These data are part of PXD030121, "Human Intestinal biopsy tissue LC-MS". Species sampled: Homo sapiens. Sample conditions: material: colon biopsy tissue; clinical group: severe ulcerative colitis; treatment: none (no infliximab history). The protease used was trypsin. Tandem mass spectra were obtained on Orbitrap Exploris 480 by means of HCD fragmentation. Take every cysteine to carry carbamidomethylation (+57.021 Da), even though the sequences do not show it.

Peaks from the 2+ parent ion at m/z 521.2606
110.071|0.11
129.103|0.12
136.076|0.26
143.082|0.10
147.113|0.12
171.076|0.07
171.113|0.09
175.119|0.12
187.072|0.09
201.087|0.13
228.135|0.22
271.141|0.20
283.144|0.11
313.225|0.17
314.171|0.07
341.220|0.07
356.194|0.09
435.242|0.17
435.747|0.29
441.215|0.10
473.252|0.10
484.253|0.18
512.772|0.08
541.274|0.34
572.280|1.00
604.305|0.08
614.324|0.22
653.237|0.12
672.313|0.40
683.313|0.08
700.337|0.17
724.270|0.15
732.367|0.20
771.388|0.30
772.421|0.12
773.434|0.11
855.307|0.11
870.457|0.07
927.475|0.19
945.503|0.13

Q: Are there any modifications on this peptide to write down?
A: No, nothing to report.

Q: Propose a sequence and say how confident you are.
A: {"AAQVMGPPDR": "99%"}

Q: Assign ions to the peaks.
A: 143.08 = b2; 175.12 = y1; 271.14 = b3; 484.25 = y4; 541.27 = y5; 672.31 = y6; 771.39 = y7

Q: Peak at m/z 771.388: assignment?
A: Ion y7 is the peak at m/z 771.388: the last 7 residues (VMGPPDR), charge 1+.

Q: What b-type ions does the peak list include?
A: b2 and b3.

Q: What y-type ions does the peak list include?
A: y1, y4, y5, y6 and y7.

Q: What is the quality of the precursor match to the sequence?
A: Calc. m/z 521.2609, error -0.6 ppm.